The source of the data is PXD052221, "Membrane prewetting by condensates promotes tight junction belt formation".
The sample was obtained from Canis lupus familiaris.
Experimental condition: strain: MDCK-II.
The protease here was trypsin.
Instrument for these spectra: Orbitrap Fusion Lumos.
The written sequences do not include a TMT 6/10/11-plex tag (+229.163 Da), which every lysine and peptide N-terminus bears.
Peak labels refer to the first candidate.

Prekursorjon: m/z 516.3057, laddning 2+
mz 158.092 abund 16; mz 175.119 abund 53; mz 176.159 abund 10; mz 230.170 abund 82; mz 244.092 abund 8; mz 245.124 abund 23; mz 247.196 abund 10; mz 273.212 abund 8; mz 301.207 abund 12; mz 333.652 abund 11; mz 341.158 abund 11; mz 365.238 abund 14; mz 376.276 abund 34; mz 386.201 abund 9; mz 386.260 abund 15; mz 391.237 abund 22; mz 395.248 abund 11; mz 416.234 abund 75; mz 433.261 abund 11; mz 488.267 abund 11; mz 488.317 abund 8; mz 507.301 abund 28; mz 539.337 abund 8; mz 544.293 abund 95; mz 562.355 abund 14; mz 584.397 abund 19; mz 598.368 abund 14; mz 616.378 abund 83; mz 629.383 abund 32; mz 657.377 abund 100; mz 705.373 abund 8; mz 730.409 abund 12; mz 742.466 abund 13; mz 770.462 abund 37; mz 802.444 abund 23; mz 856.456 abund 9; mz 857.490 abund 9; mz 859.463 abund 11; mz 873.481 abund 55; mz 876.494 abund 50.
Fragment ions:
y1 +R 175.119
y4 +LLS 488.317
y5 +Q 616.378
b1 +A 301.207
b2 +D 416.234
b3 +Q 544.293
b4 +L 657.377
b5 +L 770.462
b6 +S 857.490
y1-17 158.092
y2-17 245.124
y5-18 598.368
a1 273.212
a4 629.383
a5 742.466
prec-18^2+ 507.301
int. DQ 244.092
tag ion 230.170
ID: ADQLLSR
How sure: near certain, 99%
Could also be: nothing close
Mods: only the fixed ones; Theoretical neutral mass: 1030.5974 Da; Precursor error: -0.5 ppm; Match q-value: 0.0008; Observed mass: 1030.597 Da; Residues whose order the peaks leave open: none